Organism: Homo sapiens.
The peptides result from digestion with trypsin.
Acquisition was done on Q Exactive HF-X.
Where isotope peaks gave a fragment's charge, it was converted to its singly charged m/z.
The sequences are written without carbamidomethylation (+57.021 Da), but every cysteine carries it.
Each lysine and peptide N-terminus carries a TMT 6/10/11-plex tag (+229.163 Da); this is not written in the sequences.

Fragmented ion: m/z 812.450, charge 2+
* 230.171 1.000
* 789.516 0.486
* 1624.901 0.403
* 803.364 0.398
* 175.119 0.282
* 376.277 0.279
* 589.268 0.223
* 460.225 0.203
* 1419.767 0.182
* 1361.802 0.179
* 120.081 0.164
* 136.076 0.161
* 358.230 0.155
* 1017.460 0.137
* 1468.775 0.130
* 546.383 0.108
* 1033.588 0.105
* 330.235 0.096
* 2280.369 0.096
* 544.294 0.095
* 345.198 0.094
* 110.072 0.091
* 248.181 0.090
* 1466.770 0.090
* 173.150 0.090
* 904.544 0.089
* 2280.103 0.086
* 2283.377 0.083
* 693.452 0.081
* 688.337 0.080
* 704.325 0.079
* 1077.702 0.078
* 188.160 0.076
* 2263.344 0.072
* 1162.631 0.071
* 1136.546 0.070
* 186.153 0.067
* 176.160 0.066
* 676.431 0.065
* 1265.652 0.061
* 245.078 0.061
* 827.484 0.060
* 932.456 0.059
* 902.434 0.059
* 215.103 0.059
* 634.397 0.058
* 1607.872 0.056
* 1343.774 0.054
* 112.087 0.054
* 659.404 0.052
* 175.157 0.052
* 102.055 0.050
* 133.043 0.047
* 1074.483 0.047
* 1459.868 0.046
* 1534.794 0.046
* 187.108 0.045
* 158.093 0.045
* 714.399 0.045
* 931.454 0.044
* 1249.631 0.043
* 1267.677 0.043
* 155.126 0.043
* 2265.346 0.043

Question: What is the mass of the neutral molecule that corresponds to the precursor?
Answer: 1622.885 Da, where the mass equals 2 times (m/z − 1.00728).

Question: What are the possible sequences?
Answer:
1. QGECLNFGIK, 99%

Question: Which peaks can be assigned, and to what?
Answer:
| m/z | ion |
|---|---|
| 376.28 | y1 |
| 546.38 | y3 |
| 693.45 | y4 |
| 358.23 | b1 |
| 544.29 | b3 |
| 704.33 | b4 |
| 931.45 | b6 |
| 676.43 | y4-NH3 |
| 330.24 | a1 |
| 102.06 | imm. E |
| 120.08 | imm. F |
| 133.04 | imm. C(cam) |
| 230.17 | cleaved tag |